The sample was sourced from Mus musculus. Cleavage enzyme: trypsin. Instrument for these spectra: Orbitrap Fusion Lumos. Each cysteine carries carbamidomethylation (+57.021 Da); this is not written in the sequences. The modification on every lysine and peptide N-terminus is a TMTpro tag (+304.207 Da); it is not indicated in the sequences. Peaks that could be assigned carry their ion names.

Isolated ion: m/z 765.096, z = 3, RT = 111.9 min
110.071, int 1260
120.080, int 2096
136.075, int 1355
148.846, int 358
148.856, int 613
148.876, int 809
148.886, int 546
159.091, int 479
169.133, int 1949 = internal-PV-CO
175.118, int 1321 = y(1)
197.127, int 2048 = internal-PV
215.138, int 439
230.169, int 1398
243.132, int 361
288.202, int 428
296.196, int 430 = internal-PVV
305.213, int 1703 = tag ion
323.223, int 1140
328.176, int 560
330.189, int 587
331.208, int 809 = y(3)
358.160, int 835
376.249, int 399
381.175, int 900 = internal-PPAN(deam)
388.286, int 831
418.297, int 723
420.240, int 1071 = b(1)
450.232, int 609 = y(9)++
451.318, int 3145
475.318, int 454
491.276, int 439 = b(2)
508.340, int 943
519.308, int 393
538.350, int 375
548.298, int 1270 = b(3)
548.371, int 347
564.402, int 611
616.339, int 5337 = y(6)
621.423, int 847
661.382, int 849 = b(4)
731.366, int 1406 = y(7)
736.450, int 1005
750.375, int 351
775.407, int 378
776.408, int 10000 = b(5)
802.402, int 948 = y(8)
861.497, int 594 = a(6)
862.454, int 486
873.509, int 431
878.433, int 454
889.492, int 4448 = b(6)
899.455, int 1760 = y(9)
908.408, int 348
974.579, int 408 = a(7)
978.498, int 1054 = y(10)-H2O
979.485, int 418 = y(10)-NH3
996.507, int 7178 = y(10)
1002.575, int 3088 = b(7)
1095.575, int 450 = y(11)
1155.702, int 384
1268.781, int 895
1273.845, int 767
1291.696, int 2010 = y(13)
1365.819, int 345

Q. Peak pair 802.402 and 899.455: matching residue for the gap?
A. Difference 97.053, in line with proline (P) (residue mass 97.053).

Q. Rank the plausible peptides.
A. DAGLDLLPVVPPAN(deam)GVEGVR
Estimated confidence: 99%

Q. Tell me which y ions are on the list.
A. y1, y3, y6, y7, y8, y9, y10, y11 and y13.